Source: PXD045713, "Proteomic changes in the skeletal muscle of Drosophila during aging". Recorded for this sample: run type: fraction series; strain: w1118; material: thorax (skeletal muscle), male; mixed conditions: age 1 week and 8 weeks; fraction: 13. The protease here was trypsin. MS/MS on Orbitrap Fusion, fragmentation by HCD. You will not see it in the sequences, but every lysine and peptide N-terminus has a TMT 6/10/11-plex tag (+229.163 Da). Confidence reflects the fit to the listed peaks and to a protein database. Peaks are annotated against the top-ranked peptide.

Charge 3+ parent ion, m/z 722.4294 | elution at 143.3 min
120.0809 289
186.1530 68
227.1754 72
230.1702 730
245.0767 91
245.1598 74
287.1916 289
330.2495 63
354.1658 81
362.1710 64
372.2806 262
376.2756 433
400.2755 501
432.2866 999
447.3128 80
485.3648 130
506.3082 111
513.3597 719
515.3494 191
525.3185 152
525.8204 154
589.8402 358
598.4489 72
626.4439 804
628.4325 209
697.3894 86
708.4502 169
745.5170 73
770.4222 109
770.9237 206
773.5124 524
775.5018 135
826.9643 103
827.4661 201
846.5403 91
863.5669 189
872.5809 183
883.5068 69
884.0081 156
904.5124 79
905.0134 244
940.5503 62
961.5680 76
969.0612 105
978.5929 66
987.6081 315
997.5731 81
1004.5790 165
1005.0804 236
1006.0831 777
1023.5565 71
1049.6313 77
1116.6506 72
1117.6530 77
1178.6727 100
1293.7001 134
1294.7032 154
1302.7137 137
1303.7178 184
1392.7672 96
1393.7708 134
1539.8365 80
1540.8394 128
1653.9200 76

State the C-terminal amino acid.
Residue: lysine (K).

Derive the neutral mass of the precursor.
A neutral mass of 2164.266 Da follows from (m/z − 1.00728) × 3.

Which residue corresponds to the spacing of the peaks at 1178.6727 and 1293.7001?
The spacing of 115.0274 matches aspartate (D), whose residue mass is 115.0269.

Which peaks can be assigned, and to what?
376.2756: y1, 863.5669: y5, 432.2866: y5²⁺, 978.5929: y6, 1049.6313: y7, 525.3185: y7²⁺, 1178.6727: y8, 589.8402: y8²⁺, 1293.7001: y9, 1392.7672: y10, 1539.8365: y11, 770.4222: y11²⁺, 826.9643: y12²⁺, 883.5068: y13²⁺, 287.1916: b1, 400.2755: b2, 513.3597: b3, 626.4439: b4, 773.5124: b5, 872.5809: b6, 987.6081: b7, 1116.6506: b8, 1302.7137: b10, 515.3494: y2-NH3, 628.4325: y3-NH3, 775.5018: y4-NH3, 846.5403: y5-NH3, 961.5680: y6-NH3, 372.2806: a2, 485.3648: a3, 598.4489: a4, 745.5170: a5, 227.1754: internal LL, 245.0767: internal DE, 362.1710: internal FVD, 120.0809: imm(F), 230.1702: intact tag, 525.8204: y7²⁺ M+1, 827.4661: y12²⁺ M+1, 1117.6530: b8 M+1, 1294.7032: y9 M+1, 1303.7178: b10 M+1, 1393.7708: y10 M+1, 1540.8394: y11 M+1

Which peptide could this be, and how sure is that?
GLLLFVDEADAFLRK
Estimated probability: 99%

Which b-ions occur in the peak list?
b1, b2, b3, b4, b5, b6, b7, b8 and b10.

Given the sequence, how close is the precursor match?
Error in ppm: +0.1 (calculated m/z 722.4293).